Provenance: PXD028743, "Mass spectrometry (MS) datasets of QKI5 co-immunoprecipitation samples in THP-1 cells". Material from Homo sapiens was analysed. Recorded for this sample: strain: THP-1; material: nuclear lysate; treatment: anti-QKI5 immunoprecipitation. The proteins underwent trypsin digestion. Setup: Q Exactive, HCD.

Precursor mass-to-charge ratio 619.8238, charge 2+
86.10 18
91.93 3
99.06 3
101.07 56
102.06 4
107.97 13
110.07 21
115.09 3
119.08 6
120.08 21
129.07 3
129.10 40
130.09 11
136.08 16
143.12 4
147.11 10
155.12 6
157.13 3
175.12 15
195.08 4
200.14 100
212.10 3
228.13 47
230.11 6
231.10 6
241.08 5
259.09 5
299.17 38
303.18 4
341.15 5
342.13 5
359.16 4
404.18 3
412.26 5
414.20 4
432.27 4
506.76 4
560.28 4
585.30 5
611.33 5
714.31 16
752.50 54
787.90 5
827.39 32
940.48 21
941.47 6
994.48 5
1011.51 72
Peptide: (cam)-AVAILC(cam)NHQR
Confidence: 75%
Other candidates: something unlisted (prob. 25%)
Neutral mass: 1237.633 Da
Assignments: Imm-L/I (86.10), a1 (101.07), Imm-H (110.07), b1 (129.07), y1 (175.12), a2 (200.14), b2 (228.13), b3 (299.17), y2 (303.18), b4 (412.26), y6++ (414.20), y5 (714.31), y6 (827.39), y7 (940.48), y8-NH3 (994.48), y8 (1011.51)